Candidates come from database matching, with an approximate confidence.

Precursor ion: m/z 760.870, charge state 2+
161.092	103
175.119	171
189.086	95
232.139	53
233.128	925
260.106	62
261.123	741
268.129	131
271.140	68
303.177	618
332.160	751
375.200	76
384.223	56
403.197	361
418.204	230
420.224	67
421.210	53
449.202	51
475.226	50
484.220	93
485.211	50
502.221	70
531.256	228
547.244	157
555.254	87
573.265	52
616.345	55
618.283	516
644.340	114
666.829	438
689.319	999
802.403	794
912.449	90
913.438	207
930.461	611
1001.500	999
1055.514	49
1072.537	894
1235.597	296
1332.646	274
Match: STPYAAQLAAEDAGR, probability 99%
Modifications: none; Molecular formula: C64H101N19O24; Calculated monoisotopic mass: 1519.7267 Da; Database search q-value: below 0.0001; Protein match: Small ribosomal subunit protein uS11 (rpsK, Q5LW33); Taxon: Ruegeria pomeroyi; Observed mass: 1519.725 Da
Fragment assignments:
689.319 y_7
1001.500 y_10
233.128 internal-PY-CO
1072.537 y_11
802.403 y_8
332.160 internal-PYA
261.123 internal-PY
303.177 y_3
930.461 y_9
618.283 y_6
666.829 y_13 2+
403.197 internal-PYAA
1235.597 y_12
1332.646 y_13
418.204 y_4
531.256 internal-PYAAQ
913.438 y_9-NH3
175.119 y_1
547.244 y_5
268.129 b_3-H2O
644.340 internal-PYAAQL
161.092 a_2
189.086 b_2
912.449 y_9-H2O
271.140 internal-AAQ
384.223 internal-AAQL
421.210 a_4
232.139 y_2
573.265 b_6-H2O
449.202 b_4
1055.514 y_11-NH3

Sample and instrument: Species listed for the study: Alteromonas macleodii and Ruegeria pomeroyi DSS-3. The sample: strain: DSS-3; material: cells; medium: acetate. Protease used: trypsin. Spectra from Orbitrap Fusion.